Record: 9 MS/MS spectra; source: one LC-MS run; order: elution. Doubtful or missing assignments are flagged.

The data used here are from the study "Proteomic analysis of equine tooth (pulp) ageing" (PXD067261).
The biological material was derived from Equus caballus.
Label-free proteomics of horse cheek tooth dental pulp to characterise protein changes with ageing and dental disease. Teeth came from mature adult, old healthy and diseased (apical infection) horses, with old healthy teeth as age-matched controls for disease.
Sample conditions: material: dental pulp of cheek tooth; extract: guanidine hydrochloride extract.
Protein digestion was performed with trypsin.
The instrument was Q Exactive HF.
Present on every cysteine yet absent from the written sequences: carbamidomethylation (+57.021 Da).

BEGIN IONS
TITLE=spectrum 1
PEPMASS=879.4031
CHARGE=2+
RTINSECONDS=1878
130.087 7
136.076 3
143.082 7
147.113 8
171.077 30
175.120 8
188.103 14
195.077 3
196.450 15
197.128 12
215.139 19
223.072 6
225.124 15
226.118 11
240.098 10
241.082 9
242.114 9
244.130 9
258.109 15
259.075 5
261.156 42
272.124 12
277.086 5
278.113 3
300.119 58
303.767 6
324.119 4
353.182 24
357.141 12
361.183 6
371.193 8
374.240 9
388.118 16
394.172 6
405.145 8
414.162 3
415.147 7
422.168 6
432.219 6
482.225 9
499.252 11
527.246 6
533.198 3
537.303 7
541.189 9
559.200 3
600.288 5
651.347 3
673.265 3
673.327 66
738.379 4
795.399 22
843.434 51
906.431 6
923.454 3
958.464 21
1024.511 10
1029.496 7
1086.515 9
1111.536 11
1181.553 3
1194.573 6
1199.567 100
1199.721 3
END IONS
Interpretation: ELQEM(ox)STQGSNYINK
Confidence: good, 95%
Assigned peaks: 261.156 is y2+; 353.182 is b3-H2O+; 795.399 is y7+; 215.139 is a2+; 225.124 is b2-H2O+; 1111.536 is y10+; 1024.511 is y9+; 244.130 is y2-NH3+; 482.225 is b4-H2O+; 374.240 is y3+; 147.113 is y1+; 371.193 is b3+; 405.145 is internal-QEM(ox); 130.087 is y1-NH3+; 537.303 is y4+; 906.431 is y8-NH3+; 422.168 is internal-GSNY; 1194.573 is y11-CH4SO+; 738.379 is y6+; 923.454 is y8+; 651.347 is y5+; 136.076 is imm. Y

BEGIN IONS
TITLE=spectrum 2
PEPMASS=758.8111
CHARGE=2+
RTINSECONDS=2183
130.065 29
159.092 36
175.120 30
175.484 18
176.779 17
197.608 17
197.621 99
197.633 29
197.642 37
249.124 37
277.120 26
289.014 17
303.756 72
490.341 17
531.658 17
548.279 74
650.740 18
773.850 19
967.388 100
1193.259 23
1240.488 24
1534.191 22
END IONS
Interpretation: FESWGSCDGGTGTR
Confidence: good, 90%
Assigned peaks: 967.388 is y10+; 548.279 is y6+; 249.124 is a2+; 159.092 is imm. W; 175.120 is y1+; 277.120 is b2+; 1240.488 is y12+

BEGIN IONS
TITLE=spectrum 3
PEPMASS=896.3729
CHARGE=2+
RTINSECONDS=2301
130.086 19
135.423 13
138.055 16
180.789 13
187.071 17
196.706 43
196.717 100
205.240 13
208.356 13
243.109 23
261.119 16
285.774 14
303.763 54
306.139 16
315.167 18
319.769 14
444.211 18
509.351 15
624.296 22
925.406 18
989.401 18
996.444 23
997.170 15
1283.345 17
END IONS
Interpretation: ADGQSCLASM(ox)MYQEGK
Confidence: tentative, 40%
Other contenders: ADGQSCLASMM(ox)YQEGK (speculative, 20%); none of these (tentative, 40%)
The site of the modification is ambiguous.
Assigned peaks (best match): 996.444 is y9-CH4SO+; 624.296 is y5+; 130.086 is y1-NH3+; 989.401 is y8+; 315.167 is y3-H2O+; 925.406 is y8-CH4SO+; 444.211 is y4-NH3+; 187.071 is b2+

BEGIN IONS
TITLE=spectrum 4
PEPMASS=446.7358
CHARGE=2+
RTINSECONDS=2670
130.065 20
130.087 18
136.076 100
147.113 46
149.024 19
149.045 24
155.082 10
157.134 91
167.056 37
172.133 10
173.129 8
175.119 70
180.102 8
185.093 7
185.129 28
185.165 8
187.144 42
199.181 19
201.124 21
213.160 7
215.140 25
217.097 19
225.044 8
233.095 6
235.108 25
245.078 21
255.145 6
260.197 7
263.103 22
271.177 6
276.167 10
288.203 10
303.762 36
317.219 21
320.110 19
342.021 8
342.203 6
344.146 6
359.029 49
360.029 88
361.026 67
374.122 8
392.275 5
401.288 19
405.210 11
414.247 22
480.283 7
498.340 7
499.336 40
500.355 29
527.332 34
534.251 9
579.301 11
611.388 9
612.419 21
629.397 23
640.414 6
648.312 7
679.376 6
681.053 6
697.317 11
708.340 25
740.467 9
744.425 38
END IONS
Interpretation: ALEMMGLK
Confidence: firm, 98%
Assigned peaks: 157.134 is a2+; 147.113 is y1+; 185.129 is b2+; 708.340 is y6+; 317.219 is y3+; 130.087 is y1-NH3+; 579.301 is y5+; 260.197 is y2+

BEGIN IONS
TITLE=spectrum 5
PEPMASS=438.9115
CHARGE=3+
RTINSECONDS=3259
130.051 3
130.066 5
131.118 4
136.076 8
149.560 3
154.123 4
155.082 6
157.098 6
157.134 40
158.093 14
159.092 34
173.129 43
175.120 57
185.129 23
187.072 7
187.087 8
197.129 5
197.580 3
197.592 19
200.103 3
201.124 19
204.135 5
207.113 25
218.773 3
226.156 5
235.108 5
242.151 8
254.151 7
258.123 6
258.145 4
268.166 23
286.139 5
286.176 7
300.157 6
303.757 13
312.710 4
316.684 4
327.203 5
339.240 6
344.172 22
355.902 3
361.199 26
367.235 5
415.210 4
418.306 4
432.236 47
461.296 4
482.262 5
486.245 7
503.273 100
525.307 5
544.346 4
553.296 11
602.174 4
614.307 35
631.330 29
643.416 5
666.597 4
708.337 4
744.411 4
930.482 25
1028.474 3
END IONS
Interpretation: LATVGELQAAWR
Confidence: firm, 99%
Assigned peaks: 503.273 is y4+; 175.120 is y1+; 432.236 is y3+; 173.129 is internal-TV-CO; 157.134 is a2+; 614.307 is y5-NH3+; 159.092 is imm. W; 631.330 is y5+; 361.199 is y2+; 930.482 is y8+; 185.129 is b2+; 268.166 is b3-H2O+; 344.172 is y2-NH3+; 201.124 is internal-TV; 158.093 is y1-NH3+; 553.296 is b6-H2O+; 242.151 is internal-LQ; 286.176 is b3+; 187.072 is internal-GE; 486.245 is y4-NH3+; 157.098 is internal-VG; 300.157 is internal-GEL; 258.123 is internal-AW; 286.139 is internal-VGE; 367.235 is b4-H2O+; 258.145 is internal-TVG; 415.210 is y3-NH3+; 744.411 is y6+; 200.103 is internal-QA

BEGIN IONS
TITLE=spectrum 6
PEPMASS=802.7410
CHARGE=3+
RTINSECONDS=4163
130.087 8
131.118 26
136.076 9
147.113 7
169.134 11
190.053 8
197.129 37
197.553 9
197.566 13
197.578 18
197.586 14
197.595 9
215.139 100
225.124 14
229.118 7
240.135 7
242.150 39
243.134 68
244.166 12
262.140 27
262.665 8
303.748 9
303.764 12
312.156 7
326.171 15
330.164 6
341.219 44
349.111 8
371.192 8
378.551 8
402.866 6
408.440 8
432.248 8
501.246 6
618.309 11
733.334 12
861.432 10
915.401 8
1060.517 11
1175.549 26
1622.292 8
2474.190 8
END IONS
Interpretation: ELLQTELSGFLDAQKDADAVDK
Confidence: good, 90%
Assigned peaks: 215.139 is a2+; 243.134 is b2+; 242.150 is internal-LQ; 262.140 is y2+; 1175.549 is y11+; 225.124 is b2-H2O+; 733.334 is y7+; 618.309 is y6+; 861.432 is y8+; 432.248 is y4+; 130.087 is y1-NH3+; 312.156 is internal-ELS-H2O; 147.113 is y1+; 229.118 is internal-LD; 330.164 is internal-ELS

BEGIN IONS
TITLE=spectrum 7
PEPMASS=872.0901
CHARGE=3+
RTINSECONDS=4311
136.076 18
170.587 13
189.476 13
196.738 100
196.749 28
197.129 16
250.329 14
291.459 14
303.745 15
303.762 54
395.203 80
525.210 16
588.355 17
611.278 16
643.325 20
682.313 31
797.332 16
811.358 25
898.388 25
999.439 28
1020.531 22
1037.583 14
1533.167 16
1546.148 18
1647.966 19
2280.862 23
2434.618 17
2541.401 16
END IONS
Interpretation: LSEAEILENQDLFLTSEATDYGR
Confidence: good, 90%
Assigned peaks: 395.203 is y3+; 682.313 is y6+; 999.439 is y9+; 811.358 is y7+; 898.388 is y8+; 643.325 is b6+; 136.076 is imm. Y; 611.278 is y5+

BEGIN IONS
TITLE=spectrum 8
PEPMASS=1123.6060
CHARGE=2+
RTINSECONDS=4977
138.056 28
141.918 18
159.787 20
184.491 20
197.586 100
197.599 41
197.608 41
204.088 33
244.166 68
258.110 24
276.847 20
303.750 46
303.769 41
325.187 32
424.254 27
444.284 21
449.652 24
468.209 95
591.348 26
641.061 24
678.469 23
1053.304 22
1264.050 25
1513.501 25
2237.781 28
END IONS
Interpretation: EGALDLSGLGAIDTTQLFSLPK
Confidence: tentative, 60%
Other contenders: none of these (tentative, 40%)
Assigned peaks: 468.209 is b5-H2O+; 244.166 is y2+; 591.348 is y5+; 258.110 is b3+; 444.284 is y4+

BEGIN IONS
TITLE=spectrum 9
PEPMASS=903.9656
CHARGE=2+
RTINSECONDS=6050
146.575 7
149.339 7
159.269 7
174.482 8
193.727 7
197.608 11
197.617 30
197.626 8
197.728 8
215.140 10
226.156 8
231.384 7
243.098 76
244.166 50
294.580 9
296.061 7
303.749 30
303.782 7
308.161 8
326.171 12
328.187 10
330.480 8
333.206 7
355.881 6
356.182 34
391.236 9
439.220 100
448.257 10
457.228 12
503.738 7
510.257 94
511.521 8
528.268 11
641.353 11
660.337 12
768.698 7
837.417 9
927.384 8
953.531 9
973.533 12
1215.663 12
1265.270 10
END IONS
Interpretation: (ac)-AELTALESLIEM(ox)GFPK
Confidence: firm, 99%
Assigned peaks: 439.220 is b4-H2O+; 510.257 is b5-H2O+; 243.098 is b2+; 244.166 is y2+; 356.182 is b3+; 1215.663 is y11-CH4SO+; 660.337 is y6-CH4SO+; 973.533 is y9-CH4SO+; 457.228 is b4+; 528.268 is b5+; 641.353 is b6+; 448.257 is y4+; 328.187 is a3+; 215.140 is internal-LT; 837.417 is y7+; 391.236 is y3+; 226.156 is y2-H2O+